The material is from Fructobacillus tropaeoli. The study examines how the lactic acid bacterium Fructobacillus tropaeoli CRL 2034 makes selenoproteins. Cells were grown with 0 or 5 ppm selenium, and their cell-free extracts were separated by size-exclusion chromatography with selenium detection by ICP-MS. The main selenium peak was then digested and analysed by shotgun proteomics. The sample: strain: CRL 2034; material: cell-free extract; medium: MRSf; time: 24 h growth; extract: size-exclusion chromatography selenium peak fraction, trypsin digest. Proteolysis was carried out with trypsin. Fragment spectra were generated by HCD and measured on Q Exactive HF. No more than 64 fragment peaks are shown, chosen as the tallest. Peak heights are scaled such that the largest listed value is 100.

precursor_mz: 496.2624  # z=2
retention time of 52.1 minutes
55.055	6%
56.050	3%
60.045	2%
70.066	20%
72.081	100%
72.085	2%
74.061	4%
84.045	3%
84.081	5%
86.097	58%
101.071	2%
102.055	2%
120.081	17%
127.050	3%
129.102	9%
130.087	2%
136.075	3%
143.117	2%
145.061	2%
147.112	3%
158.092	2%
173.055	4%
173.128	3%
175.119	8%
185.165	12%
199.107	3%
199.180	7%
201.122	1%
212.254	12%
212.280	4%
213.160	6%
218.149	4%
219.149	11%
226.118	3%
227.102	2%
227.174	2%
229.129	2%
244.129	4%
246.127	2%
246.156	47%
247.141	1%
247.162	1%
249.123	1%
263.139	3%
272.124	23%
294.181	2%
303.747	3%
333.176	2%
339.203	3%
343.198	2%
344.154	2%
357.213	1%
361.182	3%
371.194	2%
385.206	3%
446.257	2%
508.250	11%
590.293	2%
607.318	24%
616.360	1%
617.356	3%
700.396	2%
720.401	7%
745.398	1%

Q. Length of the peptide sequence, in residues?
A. The peptide has 9 residues.

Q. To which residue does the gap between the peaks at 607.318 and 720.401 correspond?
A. For a gap of 113.083, the match is leucine or isoleucine (L/I), with residue mass 113.084.

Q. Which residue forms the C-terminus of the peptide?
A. Arginine (R)

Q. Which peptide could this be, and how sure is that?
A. GDVIVFDAR
How sure: very high
Alternatives: none found

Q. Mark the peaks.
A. 72.08 Imm-V; 86.10 Imm-L/I; 120.08 Imm-F; 145.06 a2; 158.09 y1-NH3; 173.06 b2; 175.12 y1; 185.17 internal-VI-CO; 213.16 internal-VI; 229.13 y2-NH3; 244.13 a3; 246.16 y2; 272.12 b3; 344.15 y3-NH3; 357.21 a4; 361.18 y3; 385.21 b4; 508.25 y4; 590.29 y5-NH3; 607.32 y5; 720.40 y6

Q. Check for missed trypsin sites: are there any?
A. No missed sites.

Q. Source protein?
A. Signal peptidase I (sip3, A0A3F3H534), residues 63 to 71; number of other genes with the same peptide: 1.

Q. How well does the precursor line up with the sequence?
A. With a calculated m/z of 496.2640, the error comes to -3.2 ppm.

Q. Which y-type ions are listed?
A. y1, y2, y3, y4, y5 and y6.